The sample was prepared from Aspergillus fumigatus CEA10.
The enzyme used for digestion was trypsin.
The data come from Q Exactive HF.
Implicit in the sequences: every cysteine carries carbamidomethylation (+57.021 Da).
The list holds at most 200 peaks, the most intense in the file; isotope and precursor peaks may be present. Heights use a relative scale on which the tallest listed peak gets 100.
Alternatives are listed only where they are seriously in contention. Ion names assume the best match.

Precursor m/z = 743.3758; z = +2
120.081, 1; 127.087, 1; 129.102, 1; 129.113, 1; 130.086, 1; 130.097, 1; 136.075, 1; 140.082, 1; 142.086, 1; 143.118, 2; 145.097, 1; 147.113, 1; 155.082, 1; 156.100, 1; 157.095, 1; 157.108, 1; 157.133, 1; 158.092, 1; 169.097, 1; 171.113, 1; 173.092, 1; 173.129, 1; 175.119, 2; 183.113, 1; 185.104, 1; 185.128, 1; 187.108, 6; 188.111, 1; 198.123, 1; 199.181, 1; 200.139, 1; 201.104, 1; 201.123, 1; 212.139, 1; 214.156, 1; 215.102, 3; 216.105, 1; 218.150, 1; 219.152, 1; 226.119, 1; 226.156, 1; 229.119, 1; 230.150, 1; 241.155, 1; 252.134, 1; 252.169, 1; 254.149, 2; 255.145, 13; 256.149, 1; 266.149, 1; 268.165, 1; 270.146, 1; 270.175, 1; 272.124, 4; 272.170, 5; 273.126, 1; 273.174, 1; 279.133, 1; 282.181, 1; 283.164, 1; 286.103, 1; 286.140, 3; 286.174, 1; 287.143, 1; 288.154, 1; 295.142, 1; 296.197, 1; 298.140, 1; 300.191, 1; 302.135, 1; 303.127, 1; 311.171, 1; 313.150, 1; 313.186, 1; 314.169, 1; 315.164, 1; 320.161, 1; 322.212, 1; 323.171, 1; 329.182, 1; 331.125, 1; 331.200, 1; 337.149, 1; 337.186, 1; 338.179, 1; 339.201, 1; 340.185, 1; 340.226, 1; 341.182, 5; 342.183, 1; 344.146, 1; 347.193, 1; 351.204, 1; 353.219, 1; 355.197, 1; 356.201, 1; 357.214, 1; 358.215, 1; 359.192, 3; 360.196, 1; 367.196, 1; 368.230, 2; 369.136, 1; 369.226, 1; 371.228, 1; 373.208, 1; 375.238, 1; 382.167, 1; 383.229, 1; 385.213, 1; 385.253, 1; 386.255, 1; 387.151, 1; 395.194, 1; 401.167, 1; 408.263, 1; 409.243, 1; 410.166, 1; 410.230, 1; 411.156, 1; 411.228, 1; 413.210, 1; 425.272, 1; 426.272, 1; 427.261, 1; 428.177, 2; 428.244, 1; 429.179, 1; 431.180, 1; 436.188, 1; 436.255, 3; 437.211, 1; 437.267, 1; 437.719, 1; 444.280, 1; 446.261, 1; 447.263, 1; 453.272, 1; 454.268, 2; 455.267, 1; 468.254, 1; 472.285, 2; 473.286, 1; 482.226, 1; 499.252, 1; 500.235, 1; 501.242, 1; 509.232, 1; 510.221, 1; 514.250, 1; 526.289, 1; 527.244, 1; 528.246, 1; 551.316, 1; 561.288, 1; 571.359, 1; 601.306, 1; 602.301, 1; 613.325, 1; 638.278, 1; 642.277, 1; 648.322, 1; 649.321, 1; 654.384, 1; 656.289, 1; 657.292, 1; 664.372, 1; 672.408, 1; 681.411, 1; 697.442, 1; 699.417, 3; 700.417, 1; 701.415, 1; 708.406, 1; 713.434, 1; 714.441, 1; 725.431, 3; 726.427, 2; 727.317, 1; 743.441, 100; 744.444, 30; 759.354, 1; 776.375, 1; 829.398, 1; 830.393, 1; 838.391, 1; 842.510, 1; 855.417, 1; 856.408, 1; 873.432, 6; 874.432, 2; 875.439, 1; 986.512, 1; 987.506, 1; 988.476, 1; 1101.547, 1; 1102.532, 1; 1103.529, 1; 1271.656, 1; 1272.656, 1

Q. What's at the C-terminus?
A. Lysine, symbol K.

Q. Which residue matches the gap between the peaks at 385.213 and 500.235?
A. Peak-to-peak difference 115.022; matches aspartate (D), residue mass 115.027.

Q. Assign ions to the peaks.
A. 147.113 -> y1 +K, 218.150 -> y2 +A, 347.193 -> y3 +E, 446.261 -> y4 +V, 561.288 -> y5 +D, 648.322 -> y6 +S, 776.375 -> y7 +Q, 873.432 -> y8 +P, 986.512 -> y9 +I, 1101.547 -> y10 +D, 1271.656 -> y12 +GI, 215.102 -> b2 +DV, 272.124 -> b3 +G, 385.213 -> b4 +I, 500.235 -> b5 +D, 613.325 -> b6 +I, 129.102 -> y1-H2O, 130.086 -> y1-NH3, 200.139 -> y2-H2O, 201.123 -> y2-NH3, 329.182 -> y3-H2O, 428.244 -> y4-H2O, 759.354 -> y7-NH3, 855.417 -> y8-H2O, 856.408 -> y8-NH3, 367.196 -> b4-H2O, 482.226 -> b5-H2O, 187.108 -> a2, 357.214 -> a4, 286.140 -> int. GID, 295.142 -> int. PQS-H2O, 302.135 -> int. SDV, 313.150 -> int. PQS, 331.125 -> int. QSD, 339.201 -> int. IPQ, 344.146 -> int. DVE, 428.177 -> int. PQSD, 431.180 -> int. SDVE, 527.244 -> int. PQSDV, 656.289 -> int. PQSDVE, 188.111 -> a2 13C, 216.105 -> b2 13C, 219.152 -> y2 13C, 273.126 -> b3 13C, 287.143 -> int. GID 13C, 358.215 -> a4 13C, 429.179 -> int. PQSD 13C, 447.263 -> y4 13C, 501.242 -> b5 13C, 528.246 -> int. PQSDV 13C, 649.321 -> y6 13C, 657.292 -> int. PQSDVE 13C, 874.432 -> y8 13C, 875.439 -> y8 13C2, 1272.656 -> y12 13C

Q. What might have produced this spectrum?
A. DVGIDIPQSDVEAK, confident

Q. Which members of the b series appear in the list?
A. b2, b3, b4, b5 and b6.

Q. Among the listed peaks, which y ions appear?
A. y1, y2, y3, y4, y5, y6, y7, y8, y9, y10 and y12.

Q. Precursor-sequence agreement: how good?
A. The error is +0.8 ppm relative to the theoretical m/z of 743.3752.

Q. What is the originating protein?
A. Translation elongation factor EF-3 (CEF3, A0A9P8SP00), residues 536 to 549 (shared; other genes: 1).